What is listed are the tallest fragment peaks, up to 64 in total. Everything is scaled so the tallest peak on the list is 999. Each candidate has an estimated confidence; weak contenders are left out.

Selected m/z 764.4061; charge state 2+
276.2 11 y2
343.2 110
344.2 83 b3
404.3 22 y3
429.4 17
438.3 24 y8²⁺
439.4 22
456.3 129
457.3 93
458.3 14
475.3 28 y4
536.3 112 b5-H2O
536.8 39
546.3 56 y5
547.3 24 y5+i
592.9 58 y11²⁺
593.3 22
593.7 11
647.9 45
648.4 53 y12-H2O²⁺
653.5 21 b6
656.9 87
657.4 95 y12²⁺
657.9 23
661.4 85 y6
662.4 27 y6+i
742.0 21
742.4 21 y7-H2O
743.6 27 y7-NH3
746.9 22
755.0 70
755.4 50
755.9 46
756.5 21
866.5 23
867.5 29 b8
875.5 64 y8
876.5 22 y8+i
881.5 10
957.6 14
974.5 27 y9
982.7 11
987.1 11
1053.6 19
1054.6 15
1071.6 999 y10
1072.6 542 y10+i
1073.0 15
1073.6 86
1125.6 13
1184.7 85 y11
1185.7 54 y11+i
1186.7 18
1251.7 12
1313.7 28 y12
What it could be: {"TIQ[Deamidated]LPVDVDAAQTR": "85%", "something unlisted": "15%"}
PTMs: deamidation on Q3 | Molecular formula: C65H110N18O24 | Intensity explained: 70% | Backbone bonds with an ion: 10 of 13 | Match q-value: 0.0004 | Species: Acidithiobacillus caldus | Observed mass: 1526.798 Da | Order not fixed by the main ion series: T1-I2, D7-V8, T13-R14

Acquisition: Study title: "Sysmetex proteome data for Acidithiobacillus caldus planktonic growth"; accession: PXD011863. The sample under study is from Acidithiobacillus caldus. Conditions of this sample: material: planktonic cells. enzyme=trypsin. Tandem mass spectra were obtained on LTQ Orbitrap Elite. Low-resolution MS/MS; allow 0.5 m/z on fragment masses.